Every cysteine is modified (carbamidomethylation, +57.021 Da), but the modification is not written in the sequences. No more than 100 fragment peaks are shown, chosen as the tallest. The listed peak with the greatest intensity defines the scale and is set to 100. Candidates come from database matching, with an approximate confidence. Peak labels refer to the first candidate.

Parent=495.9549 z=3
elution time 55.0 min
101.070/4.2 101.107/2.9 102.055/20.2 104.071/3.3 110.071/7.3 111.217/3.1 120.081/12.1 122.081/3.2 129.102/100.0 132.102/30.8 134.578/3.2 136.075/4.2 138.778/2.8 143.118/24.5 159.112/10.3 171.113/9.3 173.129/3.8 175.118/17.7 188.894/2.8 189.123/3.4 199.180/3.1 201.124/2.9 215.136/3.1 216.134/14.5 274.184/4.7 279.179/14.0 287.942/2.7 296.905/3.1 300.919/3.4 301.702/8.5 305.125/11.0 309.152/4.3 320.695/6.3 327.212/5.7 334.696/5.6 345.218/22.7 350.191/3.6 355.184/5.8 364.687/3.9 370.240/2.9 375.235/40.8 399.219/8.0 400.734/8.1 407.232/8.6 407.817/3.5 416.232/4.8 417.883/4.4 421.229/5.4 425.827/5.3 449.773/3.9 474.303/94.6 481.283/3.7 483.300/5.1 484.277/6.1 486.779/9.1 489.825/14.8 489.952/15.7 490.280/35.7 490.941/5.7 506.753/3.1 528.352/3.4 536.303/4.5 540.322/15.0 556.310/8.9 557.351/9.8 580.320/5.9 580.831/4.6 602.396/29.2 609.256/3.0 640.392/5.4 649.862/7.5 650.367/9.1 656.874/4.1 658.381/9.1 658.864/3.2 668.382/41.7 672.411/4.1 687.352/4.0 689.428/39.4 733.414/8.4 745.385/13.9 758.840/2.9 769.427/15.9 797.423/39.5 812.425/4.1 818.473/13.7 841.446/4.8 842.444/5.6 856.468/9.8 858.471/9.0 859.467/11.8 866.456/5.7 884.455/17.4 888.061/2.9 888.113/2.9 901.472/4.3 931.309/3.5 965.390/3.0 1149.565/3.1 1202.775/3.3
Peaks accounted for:
* 101.070 = imm Q
* 101.107 = imm K
* 102.055 = imm E
* 143.118 = a2
* 171.113 = b2
* 173.129 = internal-VT-28
* 175.118 = y1
* 201.124 = internal-VT
* 216.134 = internal-SK
* 274.184 = y2
* 301.702 = y5(2+)
* 327.212 = b3
* 334.696 = b7(2+)
* 345.218 = y6(2+)
* 375.235 = y3
* 399.219 = b8(2+)
* 400.734 = y7-18(2+)
* 474.303 = y4
* 483.300 = b5
* 489.952 = precursor-18(3+)
* 490.280 = precursor-17(3+)
* 540.322 = b6
* 556.310 = b11(2+)
* 580.320 = y11(2+)
* 602.396 = y5
* 649.862 = y12-17(2+)
* 650.367 = b7-18
* 658.381 = y12(2+)
* 668.382 = b7
* 672.411 = y6-17
* 689.428 = y6
* 769.427 = a8
* 797.423 = b8
* 818.473 = y7
* 866.456 = b9-18
* 884.455 = b9
Peptide: AVRVGGQESKVTVR
Assignment confidence: very high
Lower-ranked matches: nothing close
Mods: none
Molecular formula: C62H112N22O20
Calculated monoisotopic mass: 1484.8423 Da
Precursor mass error: +0.4 ppm
Intensity explained: 57%
Neutral mass: 1484.843 Da

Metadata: Taxonomy: Homo sapiens. For these spectra the fragmentation method was HCD.